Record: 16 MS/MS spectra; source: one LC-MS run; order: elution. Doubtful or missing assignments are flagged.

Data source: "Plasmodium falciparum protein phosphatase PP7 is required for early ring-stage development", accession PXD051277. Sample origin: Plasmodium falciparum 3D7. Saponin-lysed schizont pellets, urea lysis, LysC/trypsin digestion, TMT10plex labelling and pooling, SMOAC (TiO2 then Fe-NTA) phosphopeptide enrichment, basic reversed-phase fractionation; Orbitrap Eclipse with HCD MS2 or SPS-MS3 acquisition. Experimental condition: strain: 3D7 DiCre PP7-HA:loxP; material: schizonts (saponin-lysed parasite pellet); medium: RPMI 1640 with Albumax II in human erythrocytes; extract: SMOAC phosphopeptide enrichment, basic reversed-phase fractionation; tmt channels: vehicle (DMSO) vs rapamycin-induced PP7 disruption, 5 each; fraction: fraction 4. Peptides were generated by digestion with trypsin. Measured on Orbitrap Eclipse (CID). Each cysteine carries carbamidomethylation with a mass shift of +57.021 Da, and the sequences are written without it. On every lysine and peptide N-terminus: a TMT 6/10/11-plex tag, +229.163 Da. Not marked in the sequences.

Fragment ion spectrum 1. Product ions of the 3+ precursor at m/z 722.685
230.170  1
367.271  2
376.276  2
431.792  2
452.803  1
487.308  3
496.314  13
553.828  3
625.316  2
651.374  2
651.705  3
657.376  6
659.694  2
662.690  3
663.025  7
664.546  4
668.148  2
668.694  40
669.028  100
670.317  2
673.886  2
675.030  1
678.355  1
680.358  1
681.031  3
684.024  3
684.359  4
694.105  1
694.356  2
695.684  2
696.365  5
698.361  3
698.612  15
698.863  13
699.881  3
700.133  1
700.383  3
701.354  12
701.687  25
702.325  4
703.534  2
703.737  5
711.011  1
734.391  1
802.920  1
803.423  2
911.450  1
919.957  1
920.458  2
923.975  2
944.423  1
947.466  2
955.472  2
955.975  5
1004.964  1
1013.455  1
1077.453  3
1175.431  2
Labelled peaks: precursor-CH4SO+++ 13C at 701.687, y4++ at 496.314, precursor-CH4SO+++ at 701.354, y4-H2O++ at 487.308, b7-H3PO4 at 1077.453, y7++ 13C at 700.383, y7++ at 699.881, y5++ at 553.828, y3++ at 431.792, b4-H3PO4 at 670.317, y2++ at 367.271, y9-H3PO4++ 13C at 803.423, b7 at 1175.431, y1 at 376.276, y8-H3PO4++ at 734.391, y9-H3PO4++ at 802.920, cleaved tag at 230.170
Putative IDs:
#1 SM[Oxidation]HS[Phospho]YEDEEKK (90%)

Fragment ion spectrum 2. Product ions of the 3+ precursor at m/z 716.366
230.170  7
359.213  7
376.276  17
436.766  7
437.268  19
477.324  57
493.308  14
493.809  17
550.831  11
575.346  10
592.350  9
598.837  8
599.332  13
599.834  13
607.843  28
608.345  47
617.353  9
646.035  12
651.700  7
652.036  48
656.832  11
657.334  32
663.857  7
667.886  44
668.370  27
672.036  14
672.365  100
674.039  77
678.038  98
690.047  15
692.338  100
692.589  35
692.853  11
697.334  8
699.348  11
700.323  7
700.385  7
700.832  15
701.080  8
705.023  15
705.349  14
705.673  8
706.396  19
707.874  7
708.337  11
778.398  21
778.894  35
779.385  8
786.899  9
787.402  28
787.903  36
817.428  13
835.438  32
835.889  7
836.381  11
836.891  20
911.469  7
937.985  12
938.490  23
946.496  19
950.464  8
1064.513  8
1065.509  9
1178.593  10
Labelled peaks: b8-H3PO4++ at 672.365, y2 at 477.324, y5 at 835.438, b7-H3PO4++ at 607.843, y4 at 706.396, y1 at 376.276, b5-H3PO4++ at 493.308, y5-H2O at 817.428, b7++ at 656.832, y7 13C at 1065.509, b10-H3PO4++ at 786.899, y3 at 592.350, y7 at 1064.513, y6 at 950.464, b1 at 359.213, cleaved tag at 230.170, b10++ at 835.889, b4-H3PO4++ at 436.766
Putative IDs:
#1 EKSS[Phospho]INDENDTK (65%)
#2 EKS[Phospho]SINDENDTK (35%)

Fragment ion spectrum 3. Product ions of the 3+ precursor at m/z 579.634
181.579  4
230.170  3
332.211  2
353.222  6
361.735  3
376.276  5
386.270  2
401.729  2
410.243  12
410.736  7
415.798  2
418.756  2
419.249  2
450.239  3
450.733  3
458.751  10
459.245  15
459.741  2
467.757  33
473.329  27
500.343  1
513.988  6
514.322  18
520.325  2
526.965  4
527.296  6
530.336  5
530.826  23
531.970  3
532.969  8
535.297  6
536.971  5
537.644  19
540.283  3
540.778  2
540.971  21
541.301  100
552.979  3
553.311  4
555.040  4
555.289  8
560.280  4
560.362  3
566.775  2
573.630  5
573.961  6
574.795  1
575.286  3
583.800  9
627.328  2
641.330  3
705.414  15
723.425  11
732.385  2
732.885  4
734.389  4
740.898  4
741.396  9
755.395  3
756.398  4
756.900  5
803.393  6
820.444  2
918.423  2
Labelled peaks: b5++ at 467.757, y2 at 473.329, y4-H3PO4 at 705.414, b5-NH3++ at 459.245, b4++ at 410.243, b5-H2O++ at 458.751, b7-H3PO4++ at 583.800, y4 at 803.393, precursor-NH3+++ at 573.961, b3++ at 353.222, y1 at 376.276, precursor-H2O+++ at 573.630, cleaved tag at 230.170, b6-H2O++ at 540.283, y5-H3PO4 at 820.444, y8-H3PO4++ at 627.328, b6-NH3++ at 540.778, b1 at 386.270, y5 at 918.423, b4-NH3++ at 401.729
Putative IDs:
#1 RYRNDYS[Phospho]PK (99%)

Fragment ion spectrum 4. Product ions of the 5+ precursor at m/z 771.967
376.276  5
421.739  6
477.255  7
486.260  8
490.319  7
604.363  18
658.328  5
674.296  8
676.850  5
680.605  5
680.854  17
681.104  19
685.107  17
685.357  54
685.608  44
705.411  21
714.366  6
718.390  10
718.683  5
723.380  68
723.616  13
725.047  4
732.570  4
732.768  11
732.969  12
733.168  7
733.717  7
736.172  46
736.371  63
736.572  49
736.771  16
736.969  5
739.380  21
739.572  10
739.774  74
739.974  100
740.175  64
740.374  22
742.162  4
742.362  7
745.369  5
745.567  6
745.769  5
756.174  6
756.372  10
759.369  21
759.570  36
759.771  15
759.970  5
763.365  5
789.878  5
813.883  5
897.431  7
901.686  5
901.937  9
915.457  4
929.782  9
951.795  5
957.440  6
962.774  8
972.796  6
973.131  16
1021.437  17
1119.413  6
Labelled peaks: y4 at 705.411, y3 at 604.363, b7-H3PO4 at 1021.437, y6++ at 486.260, y6-H2O++ at 477.255, y2 at 490.319, b7 at 1119.413, y5++ at 421.739, y1 at 376.276, y9++ at 658.328
Putative IDs:
#1 TM[Oxidation]ES[Phospho]ETDKREHEANNTLSQEEHTNNK (55%)
#2 T[Phospho]M[Oxidation]ESETDKREHEANNTLSQEEHTNNK (30%)
#3 other (15%)

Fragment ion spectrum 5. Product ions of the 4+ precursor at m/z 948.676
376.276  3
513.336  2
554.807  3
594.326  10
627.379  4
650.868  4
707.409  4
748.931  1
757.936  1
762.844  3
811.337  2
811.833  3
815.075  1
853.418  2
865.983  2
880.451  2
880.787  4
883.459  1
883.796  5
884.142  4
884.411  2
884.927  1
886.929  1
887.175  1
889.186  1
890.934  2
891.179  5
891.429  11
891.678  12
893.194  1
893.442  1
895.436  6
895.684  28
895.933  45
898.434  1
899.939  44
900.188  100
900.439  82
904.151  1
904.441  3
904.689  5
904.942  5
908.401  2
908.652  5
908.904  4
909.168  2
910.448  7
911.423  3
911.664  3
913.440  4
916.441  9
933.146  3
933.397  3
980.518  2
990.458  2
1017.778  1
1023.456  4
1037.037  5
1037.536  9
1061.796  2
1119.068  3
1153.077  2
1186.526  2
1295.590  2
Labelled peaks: b6++ at 594.326, b14++ 13C at 1037.536, b14++ at 1037.037, b8++ at 707.409, y3 at 627.379, b7++ at 650.868, y6 at 1023.456, y1 at 376.276, y2 at 513.336, b16-H3PO4++ at 1153.077, y11-H3PO4++ at 811.337, b9-H2O++ at 748.931, b9++ at 757.936
Putative IDs:
#1 KQENNDILTTNNNDYS[Phospho]HDNS[Phospho]NDNHK (85%)
#2 other (15%)

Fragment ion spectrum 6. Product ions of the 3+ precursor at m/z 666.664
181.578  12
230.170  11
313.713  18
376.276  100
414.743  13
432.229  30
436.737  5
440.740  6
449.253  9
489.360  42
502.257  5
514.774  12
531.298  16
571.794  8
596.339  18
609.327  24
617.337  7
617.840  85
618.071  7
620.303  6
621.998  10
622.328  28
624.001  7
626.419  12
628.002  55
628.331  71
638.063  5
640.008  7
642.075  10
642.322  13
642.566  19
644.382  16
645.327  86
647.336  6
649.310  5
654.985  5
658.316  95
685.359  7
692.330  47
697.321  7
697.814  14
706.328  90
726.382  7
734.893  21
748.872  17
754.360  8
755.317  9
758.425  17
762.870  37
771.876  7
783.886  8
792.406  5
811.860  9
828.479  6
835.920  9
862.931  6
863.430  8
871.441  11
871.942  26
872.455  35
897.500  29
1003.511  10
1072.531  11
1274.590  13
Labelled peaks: y1 at 376.276, b11-H3PO4++ at 706.328, y2 at 489.360, b12-H3PO4++ at 762.870, b2 at 432.229, y6-H3PO4 at 897.500, y11-H3PO4++ at 734.893, y3++ at 313.713, b5 at 758.425, b3 at 531.298, b4 at 644.382, b10-H3PO4 at 1274.590, y5++ at 414.743, y7-H3PO4++ at 514.774, y3 at 626.419, cleaved tag at 230.170, b8-H3PO4 at 1072.531, b7 at 1003.511, b11++ at 755.317, y6-H3PO4++ at 449.253, b12++ at 811.860, y8-H3PO4++ at 571.794, y11++ at 783.886, y10-H3PO4++ at 685.359, y5 at 828.479, y12-H3PO4++ at 792.406
Putative IDs:
#1 SDVINNMS[Phospho]SDHIK (98%)

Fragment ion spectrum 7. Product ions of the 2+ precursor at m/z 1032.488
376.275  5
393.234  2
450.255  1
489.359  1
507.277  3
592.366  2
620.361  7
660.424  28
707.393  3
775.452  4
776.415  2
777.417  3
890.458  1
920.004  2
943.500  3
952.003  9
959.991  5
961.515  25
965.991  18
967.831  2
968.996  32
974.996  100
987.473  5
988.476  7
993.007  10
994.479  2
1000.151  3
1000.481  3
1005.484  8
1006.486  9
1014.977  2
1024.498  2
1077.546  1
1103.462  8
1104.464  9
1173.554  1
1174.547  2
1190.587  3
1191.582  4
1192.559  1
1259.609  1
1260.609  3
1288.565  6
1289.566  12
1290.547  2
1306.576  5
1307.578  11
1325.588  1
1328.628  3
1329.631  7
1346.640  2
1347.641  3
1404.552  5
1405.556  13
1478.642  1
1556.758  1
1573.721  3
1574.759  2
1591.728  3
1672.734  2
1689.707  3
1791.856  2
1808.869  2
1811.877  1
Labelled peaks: y4 at 660.424, y7 at 961.515, b8-H3PO4 13C at 1006.486, b8 13C at 1104.464, b8 at 1103.462, b8-H3PO4 at 1005.484, b4 at 620.361, b11 at 1404.552, b11-H3PO4 at 1306.576, y1 at 376.275, y9 13C at 1191.582, y5 at 775.452, y9 at 1190.587, y7-H2O at 943.500, b5 at 707.393, b3 at 507.277, b6-H3PO4 at 776.415, a4 at 592.366, y11-H3PO4 at 1346.640, b1 at 393.234, y9-NH3 13C at 1174.547, y2 at 489.359, b2 at 450.255, y9-NH3 at 1173.554, b7-H3PO4 at 890.458, y10-H3PO4 at 1259.609
Putative IDs:
#1 YGGISS[Phospho]NDGEDGNIK (98%)

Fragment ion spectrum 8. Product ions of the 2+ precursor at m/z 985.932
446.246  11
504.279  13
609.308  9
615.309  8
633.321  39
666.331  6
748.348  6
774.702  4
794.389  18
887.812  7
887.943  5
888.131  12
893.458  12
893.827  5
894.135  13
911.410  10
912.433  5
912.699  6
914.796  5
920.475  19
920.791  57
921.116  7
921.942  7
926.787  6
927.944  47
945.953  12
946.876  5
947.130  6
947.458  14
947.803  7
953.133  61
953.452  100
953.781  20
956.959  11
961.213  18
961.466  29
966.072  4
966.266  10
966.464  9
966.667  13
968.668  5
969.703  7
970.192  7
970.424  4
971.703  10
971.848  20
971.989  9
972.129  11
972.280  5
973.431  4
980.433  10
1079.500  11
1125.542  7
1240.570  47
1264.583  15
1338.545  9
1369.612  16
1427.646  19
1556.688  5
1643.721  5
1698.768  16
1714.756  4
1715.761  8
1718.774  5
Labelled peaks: b9-H3PO4 at 1240.570, y5 at 633.321, y12-H3PO4 at 1427.646, b5 at 794.389, b13-H3PO4 at 1698.768, b10-H3PO4 at 1369.612, y11-H3PO4 at 1264.583, y4 at 504.279, b6 at 893.458, y9-H3PO4 at 1079.500, b2 at 446.246, y8-H3PO4 at 980.433, y7 at 911.410, b3 at 609.308, b9 at 1338.545, y5-H2O at 615.309, b8-H3PO4 at 1125.542, b4 at 666.331, y6 at 748.348, y13-H3PO4 at 1556.688
Putative IDs:
#1 SEYGQVS[Phospho]YDESLER (99%)

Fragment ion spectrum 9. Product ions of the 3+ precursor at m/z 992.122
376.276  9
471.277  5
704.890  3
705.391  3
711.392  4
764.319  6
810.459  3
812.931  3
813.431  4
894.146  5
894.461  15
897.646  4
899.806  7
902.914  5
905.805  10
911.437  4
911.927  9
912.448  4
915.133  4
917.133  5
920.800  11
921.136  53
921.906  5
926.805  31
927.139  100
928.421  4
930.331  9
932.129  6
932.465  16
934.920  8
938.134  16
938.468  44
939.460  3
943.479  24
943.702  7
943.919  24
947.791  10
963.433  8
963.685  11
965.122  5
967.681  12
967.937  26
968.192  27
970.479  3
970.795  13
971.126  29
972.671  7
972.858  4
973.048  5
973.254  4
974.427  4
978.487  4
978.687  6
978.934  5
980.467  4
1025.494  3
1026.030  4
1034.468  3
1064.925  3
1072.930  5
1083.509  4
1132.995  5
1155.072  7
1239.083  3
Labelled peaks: precursor-CH4SO+++ 13C at 971.126, y14-H2O++ at 932.465, precursor-CH4SO+++ at 970.795, y1 at 376.276, b3-H3PO4 at 471.277, y4 at 711.392, y12++ 13C at 813.431, b17-H3PO4++ at 1083.509, y12++ at 812.931, y5 at 810.459
Putative IDs:
#1 AS[Phospho]TEEVS[Phospho]QERSENSIQVSM[Oxidation]TK (15%)
#2 ASTEEVS[Phospho]QERSENS[Phospho]IQVSM[Oxidation]TK (15%)
#3 AS[Phospho]TEEVSQERSENS[Phospho]IQVSM[Oxidation]TK (10%)
#4 AST[Phospho]EEVS[Phospho]QERSENSIQVSM[Oxidation]TK (10%)
#5 other (50%)

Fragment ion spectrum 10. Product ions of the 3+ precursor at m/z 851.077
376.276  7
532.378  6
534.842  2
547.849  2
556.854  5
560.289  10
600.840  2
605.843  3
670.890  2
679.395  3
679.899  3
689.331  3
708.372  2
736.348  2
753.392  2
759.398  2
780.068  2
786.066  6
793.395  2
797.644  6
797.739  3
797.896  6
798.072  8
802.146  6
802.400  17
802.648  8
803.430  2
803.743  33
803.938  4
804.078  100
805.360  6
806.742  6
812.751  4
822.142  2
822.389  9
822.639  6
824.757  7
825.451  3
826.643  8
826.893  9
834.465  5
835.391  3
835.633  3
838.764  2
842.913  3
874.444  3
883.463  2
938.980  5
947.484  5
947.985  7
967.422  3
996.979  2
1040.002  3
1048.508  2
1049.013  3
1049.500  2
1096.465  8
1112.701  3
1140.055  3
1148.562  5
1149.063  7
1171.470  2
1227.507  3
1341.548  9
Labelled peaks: b3 at 560.289, b9 at 1341.548, b7 at 1096.465, y14-H3PO4++ 13C at 947.985, y1 at 376.276, y2 at 532.378, y8-H3PO4++ at 556.854, y14-H3PO4++ at 947.484, y10-H3PO4++ 13C at 679.899, y16-H3PO4++ 13C at 1049.013, y8-H3PO4 at 1112.701, y12-H3PO4++ at 825.451, y8++ at 605.843, b8 at 1227.507, b6 at 967.422, y12++ at 874.444, y10-H3PO4++ at 679.395, b4 at 689.331, y16-H3PO4++ at 1048.508
Putative IDs:
#1 QSDEDYEMNPS[Phospho]ITSLRK (45%)
#2 QSDEDYEMNPSITS[Phospho]LRK (35%)
#3 QSDEDYEMNPSIT[Phospho]SLRK (20%)

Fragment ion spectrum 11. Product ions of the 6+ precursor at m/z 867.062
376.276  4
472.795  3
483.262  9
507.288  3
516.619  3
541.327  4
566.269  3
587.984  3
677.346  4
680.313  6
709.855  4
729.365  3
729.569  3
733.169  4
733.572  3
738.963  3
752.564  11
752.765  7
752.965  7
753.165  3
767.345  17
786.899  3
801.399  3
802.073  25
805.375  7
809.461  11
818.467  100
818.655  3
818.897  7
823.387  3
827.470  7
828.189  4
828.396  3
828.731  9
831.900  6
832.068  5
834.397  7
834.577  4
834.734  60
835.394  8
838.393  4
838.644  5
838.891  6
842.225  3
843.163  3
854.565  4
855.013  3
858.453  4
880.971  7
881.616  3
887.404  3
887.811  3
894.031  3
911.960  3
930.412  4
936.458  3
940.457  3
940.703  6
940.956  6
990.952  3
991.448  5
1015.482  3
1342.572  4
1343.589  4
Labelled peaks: y6 at 767.345, b8+++ at 483.262, b11++ at 880.971, y5 at 680.313, y14++ 13C at 991.448, b5++ at 541.327, y7 at 930.412, y11 at 1342.572, y14++ at 990.952, y4 at 566.269, b4++ at 472.795
Putative IDs:
#1 DKIEHHNDVVDQGEHVQHEETS[Phospho]DKNS[Phospho]PSNNYSNYNNR (50%)
#2 DKIEHHNDVVDQGEHVQHEET[Phospho]SDKNS[Phospho]PSNNYSNYNNR (20%)
#3 DKIEHHNDVVDQGEHVQHEETSDKNS[Phospho]PS[Phospho]NNYSNYNNR (10%)
#4 other (20%)

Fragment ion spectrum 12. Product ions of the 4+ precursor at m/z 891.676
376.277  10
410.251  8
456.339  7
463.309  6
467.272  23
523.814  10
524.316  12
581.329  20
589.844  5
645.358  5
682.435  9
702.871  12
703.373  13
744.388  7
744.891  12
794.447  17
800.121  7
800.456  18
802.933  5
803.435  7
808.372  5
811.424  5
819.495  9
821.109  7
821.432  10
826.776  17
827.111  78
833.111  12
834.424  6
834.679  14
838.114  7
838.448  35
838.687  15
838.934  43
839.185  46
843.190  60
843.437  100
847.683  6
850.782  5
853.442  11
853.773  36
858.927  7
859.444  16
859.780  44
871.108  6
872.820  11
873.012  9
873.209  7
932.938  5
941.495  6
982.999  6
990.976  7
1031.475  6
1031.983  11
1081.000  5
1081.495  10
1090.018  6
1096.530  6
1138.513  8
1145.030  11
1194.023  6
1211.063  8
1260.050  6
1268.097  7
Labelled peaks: b6++ at 467.272, b8++ at 581.329, b10++ 13C at 703.373, b7++ 13C at 524.316, b10++ at 702.871, b11-H3PO4++ 13C at 744.891, b17-H3PO4++ at 1145.030, b7++ at 523.814, y1 at 376.277, b4 at 682.435, b5 at 819.495, b5++ at 410.251, b11-H3PO4++ at 744.388, b2 at 456.339, y2 at 463.309, b9++ at 645.358
Putative IDs:
#1 ILPEHNIDQDT[Phospho]NYEES[Phospho]VKNENSK (65%)
#2 ILPEHNIDQDTNYEES[Phospho]VKNENS[Phospho]K (10%)
#3 ILPEHNIDQDT[Phospho]NYEESVKNENS[Phospho]K (10%)
#4 ILPEHNIDQDTNY[Phospho]EES[Phospho]VKNENSK (5%)

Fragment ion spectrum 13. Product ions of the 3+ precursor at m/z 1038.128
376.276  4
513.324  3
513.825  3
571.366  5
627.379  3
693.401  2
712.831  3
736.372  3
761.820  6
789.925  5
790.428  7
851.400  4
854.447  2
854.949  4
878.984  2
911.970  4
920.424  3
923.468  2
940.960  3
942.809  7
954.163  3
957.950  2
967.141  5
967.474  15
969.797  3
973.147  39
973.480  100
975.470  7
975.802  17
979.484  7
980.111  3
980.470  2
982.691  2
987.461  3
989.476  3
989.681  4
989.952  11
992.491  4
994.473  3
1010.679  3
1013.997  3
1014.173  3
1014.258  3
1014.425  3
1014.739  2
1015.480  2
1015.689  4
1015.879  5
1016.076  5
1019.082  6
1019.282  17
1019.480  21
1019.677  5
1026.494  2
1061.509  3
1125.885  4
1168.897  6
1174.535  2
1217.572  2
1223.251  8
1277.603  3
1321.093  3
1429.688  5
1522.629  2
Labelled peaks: b9++ 13C at 790.428, b3 at 571.366, b9++ at 789.925, b10++ 13C at 854.949, y1 at 376.276, b10++ at 854.447
Putative IDs:
#1 LLDEEYNKDENCS[Phospho]S[Phospho]YEEK (50%)
#2 other (50%)

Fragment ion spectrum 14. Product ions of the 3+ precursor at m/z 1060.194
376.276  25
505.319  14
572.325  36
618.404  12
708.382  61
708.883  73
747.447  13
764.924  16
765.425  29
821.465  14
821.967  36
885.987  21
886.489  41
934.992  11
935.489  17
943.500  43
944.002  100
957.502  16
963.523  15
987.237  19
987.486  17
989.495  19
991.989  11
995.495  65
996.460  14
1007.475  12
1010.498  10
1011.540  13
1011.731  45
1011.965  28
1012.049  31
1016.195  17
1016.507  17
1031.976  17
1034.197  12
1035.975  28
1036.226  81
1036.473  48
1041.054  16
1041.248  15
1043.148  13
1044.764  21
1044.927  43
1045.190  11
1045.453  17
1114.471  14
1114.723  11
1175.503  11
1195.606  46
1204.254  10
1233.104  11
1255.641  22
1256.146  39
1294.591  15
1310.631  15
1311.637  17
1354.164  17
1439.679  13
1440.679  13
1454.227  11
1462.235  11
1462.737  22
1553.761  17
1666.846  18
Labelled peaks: b8++ 13C at 708.883, b8++ at 708.382, y8-H3PO4 at 1195.606, b12++ at 943.500, b11++ 13C at 886.489, b3 at 572.325, b9++ 13C at 765.425, y1 at 376.276, b11++ at 885.987, y9-H3PO4 13C at 1311.637, b12-NH3++ 13C at 935.489, b9++ at 764.924, y9-H3PO4 at 1310.631, y6 at 963.523, y2 at 505.319, b10++ at 821.465, y4 at 747.447, y10-H3PO4 13C at 1440.679, y10-H3PO4 at 1439.679, y3 at 618.404, b12-NH3++ at 934.992
Putative IDs:
#1 LNDKEQNDILEDYS[Phospho]SEEIEK (95%)

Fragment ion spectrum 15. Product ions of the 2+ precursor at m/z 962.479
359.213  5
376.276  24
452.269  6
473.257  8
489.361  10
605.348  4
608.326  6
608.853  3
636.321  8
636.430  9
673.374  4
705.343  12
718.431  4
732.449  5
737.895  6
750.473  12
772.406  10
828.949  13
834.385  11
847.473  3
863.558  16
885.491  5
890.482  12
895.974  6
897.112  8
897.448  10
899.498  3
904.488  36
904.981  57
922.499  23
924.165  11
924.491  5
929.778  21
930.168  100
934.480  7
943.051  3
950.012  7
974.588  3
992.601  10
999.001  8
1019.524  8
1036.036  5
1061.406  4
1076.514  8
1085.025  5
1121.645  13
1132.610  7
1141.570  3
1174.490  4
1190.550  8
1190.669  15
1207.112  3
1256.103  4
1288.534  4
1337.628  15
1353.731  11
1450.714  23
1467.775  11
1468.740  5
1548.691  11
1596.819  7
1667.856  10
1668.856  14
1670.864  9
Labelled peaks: y1 at 376.276, b10-H3PO4 at 1450.714, y5 at 863.558, y8-H3PO4 at 1190.669, b9-H3PO4 at 1337.628, y7 at 1121.645, b4-H3PO4 at 705.343, y4 at 750.473, y9-H3PO4 at 1353.731, y10-H3PO4 at 1467.775, b10 at 1548.691, b5-H3PO4 at 834.385, y6 at 992.601, y2 at 489.361, y3 at 636.430, b3 at 636.321, b2 at 473.257, b7-H3PO4 at 1076.514, b8-H3PO4 at 1190.550, a3 at 608.326, b1 at 359.213, b6 at 1061.406, b8 at 1288.534, b7 at 1174.490, y6-H2O at 974.588
Putative IDs:
#1 ENYS[Phospho]EELNFIK (99%)

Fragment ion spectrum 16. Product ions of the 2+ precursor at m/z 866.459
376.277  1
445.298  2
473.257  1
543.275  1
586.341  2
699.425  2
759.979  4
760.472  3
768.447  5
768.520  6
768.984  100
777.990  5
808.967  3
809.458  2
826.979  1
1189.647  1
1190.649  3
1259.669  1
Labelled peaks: y5-H3PO4 at 768.520, b5-H3PO4 at 768.447, b4 at 699.425, y2-H3PO4 at 445.298, b3 at 586.341, y8 at 1259.669, y1 at 376.277, b8 at 1189.647, b2 at 473.257, y2 at 543.275
Putative IDs:
#1 NEIIS[Phospho]PLLS[Phospho]K (99%)